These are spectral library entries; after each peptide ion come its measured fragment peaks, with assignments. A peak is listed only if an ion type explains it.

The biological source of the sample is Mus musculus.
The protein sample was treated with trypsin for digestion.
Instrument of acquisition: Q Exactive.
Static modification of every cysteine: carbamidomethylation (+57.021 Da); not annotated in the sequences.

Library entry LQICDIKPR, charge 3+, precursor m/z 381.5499
788.411 <1000> = y6
628.380 <811> = y5
513.353 <771> = y4
272.173 <740> = y2
400.268 <522> = y3
394.709 <518> = y6^2+
276.066 <321> = internal-CD
175.120 <316> = y1
506.772 <295> = y8-NH3^2+
506.275 <278> = y8-H2O^2+
242.151 <218> = b2
389.150 <199> = internal-ICD
214.156 <192> = a2
225.124 <160> = b2-NH3
451.252 <157> = y7^2+
133.044 <150> = imm C(cam)
257.180 <128> = y4^2+
255.147 <123> = y2-NH3
274.123 <86> = internal-IC
771.385 <77> = y6-NH3
224.140 <68> = b2-H2O
386.196 <67> = y6-NH3^2+
385.703 <45> = y6-H2O^2+
248.071 <45> = internal-CD-CO
496.325 <44> = y4-NH3
383.241 <43> = y3-NH3
314.693 <43> = y5^2+
770.404 <25> = y6-H2O
158.093 <24> = y1-NH3
610.369 <22> = y5-H2O
901.493 <20> = y7
242.187 <20> = internal-IK
611.355 <18> = y5-NH3
254.162 <17> = y2-H2O
246.128 <14> = internal-IC-CO
Reliability: 0.99

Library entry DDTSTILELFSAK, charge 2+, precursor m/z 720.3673
807.460 <1000> = y7
920.541 <436> = y8
305.182 <411> = y3
231.061 <355> = b2
1021.593 <353> = y9
565.335 <345> = y5
452.251 <302> = y4
694.377 <262> = y6
1108.625 <249> = y10
203.066 <197> = a2
502.179 <184> = b5-H2O
314.098 <97> = b3-H2O
243.134 <90> = internal-LE
332.109 <88> = b3
215.139 <78> = internal-TI
147.113 <72> = y1
356.217 <68> = internal-ILE
187.144 <45> = internal-TI-CO
Reliability: 0.99